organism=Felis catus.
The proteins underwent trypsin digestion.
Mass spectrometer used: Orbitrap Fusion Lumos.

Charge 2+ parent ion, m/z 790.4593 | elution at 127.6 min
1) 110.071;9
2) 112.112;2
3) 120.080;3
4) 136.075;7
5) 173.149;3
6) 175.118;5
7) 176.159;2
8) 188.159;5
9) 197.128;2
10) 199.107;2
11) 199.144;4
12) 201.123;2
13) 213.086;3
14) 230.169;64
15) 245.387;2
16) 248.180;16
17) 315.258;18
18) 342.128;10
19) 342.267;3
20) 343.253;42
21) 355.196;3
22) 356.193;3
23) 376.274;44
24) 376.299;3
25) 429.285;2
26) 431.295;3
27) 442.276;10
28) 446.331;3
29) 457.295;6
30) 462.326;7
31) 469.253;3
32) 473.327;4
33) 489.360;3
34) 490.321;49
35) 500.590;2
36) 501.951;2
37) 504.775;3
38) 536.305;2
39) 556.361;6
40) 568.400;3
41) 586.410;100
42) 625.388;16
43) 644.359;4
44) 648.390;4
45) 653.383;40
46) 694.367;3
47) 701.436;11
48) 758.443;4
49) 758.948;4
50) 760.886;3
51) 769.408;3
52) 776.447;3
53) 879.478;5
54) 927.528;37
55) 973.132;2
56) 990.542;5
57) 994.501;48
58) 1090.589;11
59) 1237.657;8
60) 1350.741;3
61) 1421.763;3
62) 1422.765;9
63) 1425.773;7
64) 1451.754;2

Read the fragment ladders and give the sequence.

Charge 2+ and m/z 790.4593 put the neutral mass of the precursor at 1578.904 Da.

Start at 19.018 (water plus a proton) and follow the y series from the C-terminus:
y1 376.274: +357.256 = K(+229.16)
y2 489.360: +113.086 = L/I
y3 586.410: +97.050 = P
y4 701.436: +115.026 = D
y6 927.528: +226.092 = a gap, perhaps E + P
y7 1090.589: +163.061 = Y
y8 1237.657: +147.068 = F
How far from the last y ion to MH+? 342.25 = L/I with the terminal +229.16

In the b series, reading runs from the N-terminus and begins at a proton (1.007):
b1 343.253: +342.246 = L/I with the terminal +229.16
b2 490.321: +147.068 = F
b3 653.383: +163.062 = Y
b5 879.478: +226.095 = a gap, perhaps E + P
b6 994.501: +115.023 = D
Step from the final b ion to the whole peptide (MH+ - H2O): 567.40 = residues not identified by this step

So far the sequence reads (+229.16)-LFY[gap 226.095]DPLK(+229.16), with masses in place of the unread parts. L is written for L/I.

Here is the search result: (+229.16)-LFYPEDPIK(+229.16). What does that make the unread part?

PE weighs 226.095, for the gap of 226.095.
Calculated mass 1578.906 Da; observed 1578.904 Da.

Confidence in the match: very high
Fragment matches:
120.080 imm F
136.075 imm Y
213.086 internal DP
230.169 tag ion
315.258 a1+
342.128 internal PED
343.253 b1+
376.274 y1+
462.326 a2+
489.360 y2+
490.321 b2+
568.400 y3-H2O+
586.410 y3+
625.388 a3+
653.383 b3+
701.436 y4+
879.478 b5+
927.528 y6+
994.501 b6+
1090.589 y7+
1237.657 y8+